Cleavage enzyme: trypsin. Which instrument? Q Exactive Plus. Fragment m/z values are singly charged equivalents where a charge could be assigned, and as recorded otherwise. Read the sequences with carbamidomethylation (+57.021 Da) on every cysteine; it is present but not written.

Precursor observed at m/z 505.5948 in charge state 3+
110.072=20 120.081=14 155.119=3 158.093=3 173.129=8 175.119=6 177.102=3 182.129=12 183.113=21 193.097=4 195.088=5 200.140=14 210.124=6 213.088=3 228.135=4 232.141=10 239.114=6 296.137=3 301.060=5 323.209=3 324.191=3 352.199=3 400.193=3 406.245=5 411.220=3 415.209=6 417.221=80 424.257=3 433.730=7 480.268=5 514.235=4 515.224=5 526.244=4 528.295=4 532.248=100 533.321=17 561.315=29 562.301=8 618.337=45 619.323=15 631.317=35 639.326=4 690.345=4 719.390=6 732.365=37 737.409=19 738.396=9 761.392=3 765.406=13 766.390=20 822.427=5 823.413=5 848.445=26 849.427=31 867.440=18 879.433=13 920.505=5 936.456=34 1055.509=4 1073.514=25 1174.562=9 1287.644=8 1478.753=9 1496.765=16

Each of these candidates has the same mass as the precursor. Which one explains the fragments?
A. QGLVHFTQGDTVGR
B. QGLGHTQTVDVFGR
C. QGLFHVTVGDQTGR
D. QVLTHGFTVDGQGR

Choose D, QVLTHGFTVDGQGR. Matched b and y ions by option: 3 for A, 3 for B, 3 for C and 12 for D.

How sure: very high
Annotated peaks: 532.248 = y5 | 417.221 = y4 | 618.337 = b6-H2O | 732.365 = y7 | 631.317 = y6 | 936.456 = y9 | 561.315 = b5-H2O | 1073.514 = y10 | 110.072 = H immonium | 766.390 = b7-NH3 | 867.440 = b8-NH3 | 619.323 = b6-NH3 | 200.140 = a2 | 120.081 = F immonium | 765.406 = b7-H2O | 879.433 = y8 | 232.141 = y2 | 1174.562 = y11 | 562.301 = b5-NH3 | 1287.644 = y12 | 433.730 = b8-H2O 2+ | 239.114 = int. TH | 175.119 = y1 | 210.124 = b2-H2O | 195.088 = int. HG | 515.224 = y5-NH3 | 1055.509 = y10-H2O | 228.135 = b2 | 514.235 = y5-H2O | 400.193 = y4-NH3 | 424.257 = b4-H2O | 323.209 = b3-H2O | 296.137 = int. THG | 158.093 = y1-NH3 | 324.191 = b3-NH3 | 352.199 = int. LTH